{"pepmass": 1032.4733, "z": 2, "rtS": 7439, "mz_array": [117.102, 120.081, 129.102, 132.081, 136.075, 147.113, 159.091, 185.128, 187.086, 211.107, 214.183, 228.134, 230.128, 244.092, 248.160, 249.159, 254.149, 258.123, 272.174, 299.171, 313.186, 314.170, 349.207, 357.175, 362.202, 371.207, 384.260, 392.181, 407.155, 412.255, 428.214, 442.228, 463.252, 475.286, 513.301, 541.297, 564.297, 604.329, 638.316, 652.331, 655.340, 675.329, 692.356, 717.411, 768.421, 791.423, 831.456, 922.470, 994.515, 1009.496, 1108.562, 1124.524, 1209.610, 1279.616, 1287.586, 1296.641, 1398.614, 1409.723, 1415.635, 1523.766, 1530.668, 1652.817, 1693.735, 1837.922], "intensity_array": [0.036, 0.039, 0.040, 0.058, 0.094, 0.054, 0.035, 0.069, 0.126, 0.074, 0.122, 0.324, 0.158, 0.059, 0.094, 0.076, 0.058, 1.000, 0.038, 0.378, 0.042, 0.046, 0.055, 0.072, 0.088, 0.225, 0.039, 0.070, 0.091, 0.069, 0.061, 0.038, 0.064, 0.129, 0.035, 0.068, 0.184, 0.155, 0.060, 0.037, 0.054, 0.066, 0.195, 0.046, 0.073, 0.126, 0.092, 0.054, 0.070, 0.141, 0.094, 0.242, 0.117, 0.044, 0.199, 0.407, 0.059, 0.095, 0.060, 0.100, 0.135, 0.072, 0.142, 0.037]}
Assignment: AWIYDQYDSMVQTNTTK (confidence 0.99)
PTMs: none
Chemical formula: C91H134N22O31S
Error: +0.7 ppm
Share of listed intensity explained: 54%
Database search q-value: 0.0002
Residues whose order the peaks leave open: A1-W2
Fragment matches: 147.113 is y1; 248.160 is y2; 349.207 is y3; 463.252 is y4; 564.297 is y5; 692.356 is y6; 791.423 is y7; 922.470 is y8; 1009.496 is y9; 1124.524 is y10; 1287.586 is y11; 1415.635 is y12; 1530.668 is y13; 1693.735 is y14; 258.123 is b2; 371.207 is b3; 129.102 is y1-H2O; 675.329 is y6-NH3; 1398.614 is y12-NH3; 230.128 is a2; 228.134 is int VQ; 244.092 is int DQ; 392.181 is int IYD; 407.155 is int YDQ; 136.075 is Y immonium; 159.091 is W immonium

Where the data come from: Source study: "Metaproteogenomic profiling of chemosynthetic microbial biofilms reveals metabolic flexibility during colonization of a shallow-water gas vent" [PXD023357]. The enzyme used for digestion was trypsin.